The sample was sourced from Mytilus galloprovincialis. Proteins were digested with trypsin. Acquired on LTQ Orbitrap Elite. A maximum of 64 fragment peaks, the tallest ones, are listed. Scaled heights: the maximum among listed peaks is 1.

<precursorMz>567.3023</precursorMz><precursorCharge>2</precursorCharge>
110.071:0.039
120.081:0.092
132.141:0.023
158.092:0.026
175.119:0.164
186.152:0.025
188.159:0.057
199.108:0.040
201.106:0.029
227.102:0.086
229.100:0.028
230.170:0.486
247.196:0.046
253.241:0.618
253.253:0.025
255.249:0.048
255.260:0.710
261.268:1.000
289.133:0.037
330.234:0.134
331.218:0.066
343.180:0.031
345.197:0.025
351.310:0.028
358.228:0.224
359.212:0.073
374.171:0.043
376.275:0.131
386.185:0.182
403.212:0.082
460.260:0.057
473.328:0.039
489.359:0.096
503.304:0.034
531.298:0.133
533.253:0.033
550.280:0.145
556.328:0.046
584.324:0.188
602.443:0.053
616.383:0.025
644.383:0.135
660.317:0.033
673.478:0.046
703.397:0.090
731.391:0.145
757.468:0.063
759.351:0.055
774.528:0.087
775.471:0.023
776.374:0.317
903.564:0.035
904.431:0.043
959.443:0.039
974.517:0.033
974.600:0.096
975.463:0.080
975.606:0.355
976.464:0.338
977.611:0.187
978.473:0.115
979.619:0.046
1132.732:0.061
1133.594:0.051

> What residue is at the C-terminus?
R, that is, arginine.

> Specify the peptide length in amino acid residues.
Length: 7 residues.

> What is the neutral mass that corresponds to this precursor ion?
1132.590 Da; that is (m/z − 1.00728) times 2.

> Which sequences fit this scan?
(tmt)-QPEFPMR, probability 95%

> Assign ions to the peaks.
Imm-F (120.081), y1-17 (158.092), y1 (175.119), tag ion (230.170), y2-17 (289.133), a1 (330.234), b1 (358.228), int PEF (374.171), y3-17 (386.185), y3 (403.212), y4-17 (533.253), y4 (550.280), a3 (556.328), b3 (584.324), a4 (703.397), b4 (731.391), y6-17 (759.351), y6 (776.374), precursor (1133.594)

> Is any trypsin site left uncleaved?
Zero missed sites.

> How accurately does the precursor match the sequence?
From the calculated m/z, 567.3024, an error of -0.1 ppm follows.

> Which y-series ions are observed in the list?
y1, y3, y4 and y6.